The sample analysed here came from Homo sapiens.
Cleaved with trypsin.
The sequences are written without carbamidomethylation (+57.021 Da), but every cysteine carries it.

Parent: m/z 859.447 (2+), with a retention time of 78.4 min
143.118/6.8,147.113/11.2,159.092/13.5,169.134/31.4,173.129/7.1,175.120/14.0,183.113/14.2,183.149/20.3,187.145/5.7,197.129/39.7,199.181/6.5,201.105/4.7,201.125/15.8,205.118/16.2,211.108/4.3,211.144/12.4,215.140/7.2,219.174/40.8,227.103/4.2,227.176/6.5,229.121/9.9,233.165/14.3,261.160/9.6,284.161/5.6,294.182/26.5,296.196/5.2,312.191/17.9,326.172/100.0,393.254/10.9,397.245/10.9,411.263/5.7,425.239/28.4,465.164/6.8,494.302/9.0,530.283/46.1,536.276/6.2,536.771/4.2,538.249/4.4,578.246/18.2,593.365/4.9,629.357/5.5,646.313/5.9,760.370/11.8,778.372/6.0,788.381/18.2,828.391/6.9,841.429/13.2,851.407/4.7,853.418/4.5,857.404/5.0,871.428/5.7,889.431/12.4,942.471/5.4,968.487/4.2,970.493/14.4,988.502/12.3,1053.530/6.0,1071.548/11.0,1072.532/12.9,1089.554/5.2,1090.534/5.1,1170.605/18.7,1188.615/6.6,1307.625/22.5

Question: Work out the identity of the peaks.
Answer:
205.118 y2
233.165 a2
261.160 b2
294.182 internal-PIT-H2O
296.196 internal-VPV
312.191 internal-PIT
326.172 internal-DPI
397.245 internal-VTVP
411.263 internal-PITV
425.239 internal-VPVE
465.164 internal-FDSD
530.283 y5
578.246 b5
629.357 y6
788.381 b7
871.428 b8-H2O
889.431 b8
970.493 b9-H2O
988.502 b9
1089.554 b10
1170.605 b11-H2O
1188.615 b11

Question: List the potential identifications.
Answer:
  LFDSDPITVTVPVEVS, probability 99%

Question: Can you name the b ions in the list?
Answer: b2, b5, b7, b8, b9, b10 and b11.

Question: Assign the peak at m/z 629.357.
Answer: m/z 629.357 = y6; the last 6 residues (VPVEVS), charge 1+.

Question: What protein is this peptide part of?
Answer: Clusterin (CLU, P10909), residues 409 to 424.